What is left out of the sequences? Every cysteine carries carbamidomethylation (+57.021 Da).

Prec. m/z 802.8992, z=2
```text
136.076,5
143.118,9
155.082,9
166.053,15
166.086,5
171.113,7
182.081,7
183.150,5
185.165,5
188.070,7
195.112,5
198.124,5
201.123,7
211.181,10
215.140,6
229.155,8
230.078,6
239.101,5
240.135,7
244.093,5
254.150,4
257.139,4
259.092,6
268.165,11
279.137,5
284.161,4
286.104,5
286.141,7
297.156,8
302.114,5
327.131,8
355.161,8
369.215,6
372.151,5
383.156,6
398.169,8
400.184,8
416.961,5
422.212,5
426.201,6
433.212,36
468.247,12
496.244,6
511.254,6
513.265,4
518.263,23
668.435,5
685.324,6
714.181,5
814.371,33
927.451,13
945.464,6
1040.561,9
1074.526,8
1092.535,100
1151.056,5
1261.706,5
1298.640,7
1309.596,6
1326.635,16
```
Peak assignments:
166.09  y1+ +F
1092.54  y9+
171.11  b2+ +GL
286.14  b3+ +D
400.18  b4+ +N
513.27  b5+ +L
1326.64  b12+
1074.53  y9-H2O+
383.16  b4-NH3+
496.24  b5-NH3+
1309.60  b12-NH3+
143.12  a2+
1298.64  a12+
685.32  PSNRTE internal
Assignment: GLDNLPSNRTEEIF
Posterior probability: 90%
Modifications: none | Molecular formula: C69H109N19O25 | Intensity explained: 34% | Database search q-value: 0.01 | Source protein: Pre-mRNA-splicing factor Syf1/CRNKL1-like C-terminal HAT-repeats domain-containing protein (syf-3, A9D4S6) | Organism: Caenorhabditis elegans | Observed mass: 1603.784 Da

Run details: Sample origin: Caenorhabditis elegans. Conditions of this sample: strain: syp-4::ha(ie29); gfp::cosa-1(meIs8); genotype: HA-tagged SYP-4, GFP-tagged COSA-1; material: meiotic nuclei from germline; time: young adult (48 hours after L1); medium: peptone-enriched nematode growth medium with E. coli OP50; treatment: bait: anti-HA antibody (SYP-4::HA); extract: anti-HA immunoprecipitation, in-gel digestion. Proteins were proteolysed with chymotrypsin.